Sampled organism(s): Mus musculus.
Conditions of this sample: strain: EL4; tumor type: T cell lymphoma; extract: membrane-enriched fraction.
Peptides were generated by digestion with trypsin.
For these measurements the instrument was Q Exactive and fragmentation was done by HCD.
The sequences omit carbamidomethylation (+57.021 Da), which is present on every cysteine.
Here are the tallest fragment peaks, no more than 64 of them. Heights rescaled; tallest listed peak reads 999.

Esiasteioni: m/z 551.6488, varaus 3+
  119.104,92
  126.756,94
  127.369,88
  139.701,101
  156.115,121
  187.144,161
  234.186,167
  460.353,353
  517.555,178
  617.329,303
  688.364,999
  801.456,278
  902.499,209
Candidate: LAGPELAVTLAEEALR
Probability: 0.90
Modified residues: none | Precursor error: +6.1 ppm | Cleavages seen: 4 of 15 | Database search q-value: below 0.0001 | Protein match: tRNA (guanosine(18)-2'-O)-methyltransferase TARBP1 (Tarbp1, E9Q368) | Precursor neutral mass: 1651.925 Da | Order taken from the database: L1-V8, E12-R16
Fragment matches: y5 at 617.329, y6 at 688.364, y7 at 801.456, y8 at 902.499